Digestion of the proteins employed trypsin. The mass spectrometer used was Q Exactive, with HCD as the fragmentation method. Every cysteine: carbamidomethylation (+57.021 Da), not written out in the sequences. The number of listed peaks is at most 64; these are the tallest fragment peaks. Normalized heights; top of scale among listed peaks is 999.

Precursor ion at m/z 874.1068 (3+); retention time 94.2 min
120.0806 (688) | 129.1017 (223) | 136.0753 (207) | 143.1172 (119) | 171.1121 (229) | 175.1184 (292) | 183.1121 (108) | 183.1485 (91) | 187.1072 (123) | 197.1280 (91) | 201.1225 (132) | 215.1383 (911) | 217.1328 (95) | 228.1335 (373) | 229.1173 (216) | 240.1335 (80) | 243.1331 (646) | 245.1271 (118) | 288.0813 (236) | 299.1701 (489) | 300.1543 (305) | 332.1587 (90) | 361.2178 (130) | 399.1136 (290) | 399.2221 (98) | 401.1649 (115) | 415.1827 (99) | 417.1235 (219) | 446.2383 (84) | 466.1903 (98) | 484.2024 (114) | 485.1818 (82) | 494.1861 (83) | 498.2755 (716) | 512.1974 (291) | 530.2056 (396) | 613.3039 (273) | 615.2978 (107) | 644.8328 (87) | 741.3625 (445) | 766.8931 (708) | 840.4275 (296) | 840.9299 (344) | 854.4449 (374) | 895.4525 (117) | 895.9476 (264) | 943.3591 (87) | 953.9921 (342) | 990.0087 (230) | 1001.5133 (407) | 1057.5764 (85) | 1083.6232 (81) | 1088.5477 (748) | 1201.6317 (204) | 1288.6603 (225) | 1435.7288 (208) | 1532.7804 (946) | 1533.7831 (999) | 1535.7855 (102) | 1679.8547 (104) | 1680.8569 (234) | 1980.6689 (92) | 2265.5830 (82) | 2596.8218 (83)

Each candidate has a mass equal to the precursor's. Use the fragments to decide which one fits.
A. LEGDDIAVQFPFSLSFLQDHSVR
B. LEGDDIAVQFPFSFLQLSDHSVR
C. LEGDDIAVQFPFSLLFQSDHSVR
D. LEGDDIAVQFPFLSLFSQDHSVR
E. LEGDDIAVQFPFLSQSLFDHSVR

Candidate A, LEGDDIAVQFPFSLSFLQDHSVR. b and y ions matched in the spectrum: 20 for A, 17 for B, 18 for C, 18 for D and 17 for E.

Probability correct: 99%
Assigned peaks:
ion	m/z
y1	175.1184
y3	361.2178
y4	498.2755
y5	613.3039
y6	741.3625
y7	854.4449
y8	1001.5133
y9	1088.5477
y10	1201.6317
y11	1288.6603
y11^2+	644.8328
y12	1435.7288
y13^2+	766.8931
y14	1679.8547
y14^2+	840.4275
y16^2+	953.9921
b2	243.1331
b3	300.1543
b4	415.1827
b5	530.2056
y15-H2O^2+	895.4525
y15-NH3^2+	895.9476
b5-H2O	512.1974
a2	215.1383
int. AV-CO	143.1172
int. AV	171.1121
int. SL-H2O	183.1121
int. SV	187.1072
int. SL	201.1225
int. FP-CO	217.1328
int. VQ	228.1335
int. DI	229.1173
int. FP	245.1271
int. GDD	288.0813
int. AVQ	299.1701
int. PFS	332.1587
int. DIAV	399.2221
int. GDDI	401.1649
int. EGDD	417.1235
int. AVQF	446.2383
Imm-F	120.0806
y14^2+ isotope	840.9299